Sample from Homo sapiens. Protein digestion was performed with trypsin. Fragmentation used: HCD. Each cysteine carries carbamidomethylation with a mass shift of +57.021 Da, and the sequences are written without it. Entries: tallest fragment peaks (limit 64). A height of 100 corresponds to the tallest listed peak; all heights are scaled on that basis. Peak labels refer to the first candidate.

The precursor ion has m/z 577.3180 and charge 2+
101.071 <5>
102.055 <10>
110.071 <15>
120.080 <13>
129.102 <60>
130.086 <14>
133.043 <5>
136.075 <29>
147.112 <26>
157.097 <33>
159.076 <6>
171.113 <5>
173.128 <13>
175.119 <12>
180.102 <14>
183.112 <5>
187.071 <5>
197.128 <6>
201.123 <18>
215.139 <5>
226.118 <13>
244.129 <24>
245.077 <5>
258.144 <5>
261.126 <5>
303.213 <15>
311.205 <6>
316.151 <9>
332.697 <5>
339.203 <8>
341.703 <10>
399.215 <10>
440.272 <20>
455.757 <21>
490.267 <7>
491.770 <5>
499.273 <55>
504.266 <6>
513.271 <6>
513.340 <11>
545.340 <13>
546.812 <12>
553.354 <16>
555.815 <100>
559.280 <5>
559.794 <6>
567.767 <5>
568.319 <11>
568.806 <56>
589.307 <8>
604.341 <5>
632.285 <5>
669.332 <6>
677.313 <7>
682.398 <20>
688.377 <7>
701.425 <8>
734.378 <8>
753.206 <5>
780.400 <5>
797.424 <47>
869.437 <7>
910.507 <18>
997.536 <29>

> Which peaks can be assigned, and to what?
147.112: y(1) +K | 303.213: y(2) +R | 440.272: y(3) +H | 553.354: y(4) +L | 682.398: y(5) +E | 341.703: y(5)++ | 797.424: y(6) +D | 399.215: y(6)++ | 910.507: y(7) +L | 455.757: y(7)++ | 997.536: y(8) +S | 499.273: y(8)++ | 157.097: b(1) +(carb)-L | 244.129: b(2) +S | 504.266: b(8)++ | 130.086: y(1)-NH3 | 332.697: y(5)-H2O++ | 780.400: y(6)-NH3 | 490.267: y(8)-H2O++ | 226.118: b(2)-H2O | 339.203: b(3)-H2O | 129.102: a(1) | 568.319: parent-H2O++ | 568.806: parent-NH3++ | 173.128: internal-SL-CO | 183.112: internal-SL-H2O | 201.123: internal-SL | 245.077: internal-DE | 316.151: internal-SLD | 102.055: immonium E | 110.071: immonium H

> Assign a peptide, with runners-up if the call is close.
1) (carb)-LSLDELHRK | high

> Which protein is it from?
Sodium/potassium-transporting ATPase subunit alpha-1 (ATP1A1, P05023), residues 46 to 54.

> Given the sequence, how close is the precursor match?
A theoretical m/z of 577.3198 puts the error at -3.2 ppm.

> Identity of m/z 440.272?
m/z 440.272 is identified as y(3), representing the last 3 residues (HRK), charge 1+.

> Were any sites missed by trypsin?
It contains 1, located after R8.